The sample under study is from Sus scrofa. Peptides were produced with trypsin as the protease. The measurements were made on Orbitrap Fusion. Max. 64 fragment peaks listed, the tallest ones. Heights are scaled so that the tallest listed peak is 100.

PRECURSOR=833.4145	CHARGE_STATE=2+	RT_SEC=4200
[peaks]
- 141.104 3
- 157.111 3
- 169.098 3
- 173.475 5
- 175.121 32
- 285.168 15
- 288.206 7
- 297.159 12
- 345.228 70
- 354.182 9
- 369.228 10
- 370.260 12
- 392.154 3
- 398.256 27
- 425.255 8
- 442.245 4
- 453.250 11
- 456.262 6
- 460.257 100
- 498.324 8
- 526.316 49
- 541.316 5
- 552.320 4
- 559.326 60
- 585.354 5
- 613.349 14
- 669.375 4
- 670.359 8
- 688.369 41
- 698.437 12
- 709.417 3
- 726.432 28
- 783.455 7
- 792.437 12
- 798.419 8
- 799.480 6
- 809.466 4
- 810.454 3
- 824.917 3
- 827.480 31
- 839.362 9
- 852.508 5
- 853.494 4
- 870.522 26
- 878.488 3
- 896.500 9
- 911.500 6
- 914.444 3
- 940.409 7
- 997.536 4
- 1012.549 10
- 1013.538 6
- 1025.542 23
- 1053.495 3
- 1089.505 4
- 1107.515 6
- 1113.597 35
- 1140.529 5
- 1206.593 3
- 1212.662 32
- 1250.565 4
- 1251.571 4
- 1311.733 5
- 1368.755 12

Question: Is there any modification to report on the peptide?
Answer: Yes, namely trioxidation on C8.

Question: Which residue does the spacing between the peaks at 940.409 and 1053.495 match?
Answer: The spacing of 113.086 matches leucine or isoleucine (L/I), whose residue mass is 113.084.

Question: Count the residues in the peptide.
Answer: 14 residues.

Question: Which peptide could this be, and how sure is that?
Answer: RQIQSLTC(+47.98)EVDGLR
Assignment confidence: strong

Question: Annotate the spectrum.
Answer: 460.26 is y4, 345.23 is y3, 559.33 is y5, 526.32 is b4, 688.37 is y6, 175.12 is y1, 827.48 is b7, 726.43 is b6, 398.26 is b3, 285.17 is b2, 613.35 is b5, 370.26 is a3, 698.44 is a6, 839.36 is y7, 670.36 is y6-18, 288.21 is y2, 940.41 is y8, 1107.52 is b9, 1140.53 is y10, 585.35 is a5, 541.32 is y5-18, 442.25 is y4-18, 1089.51 is b9-18, 1251.57 is y11-17, 809.47 is b7-18, 1250.57 is y11-18, 810.45 is b7-17, 824.92 is p-17^2, 157.11 is y1-18, 1053.50 is y9, 1206.59 is b10

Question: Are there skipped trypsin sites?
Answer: 1, on the C-terminal side of R1.

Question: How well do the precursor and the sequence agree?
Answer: m/z (calc) = 833.4149; error = -0.4 ppm.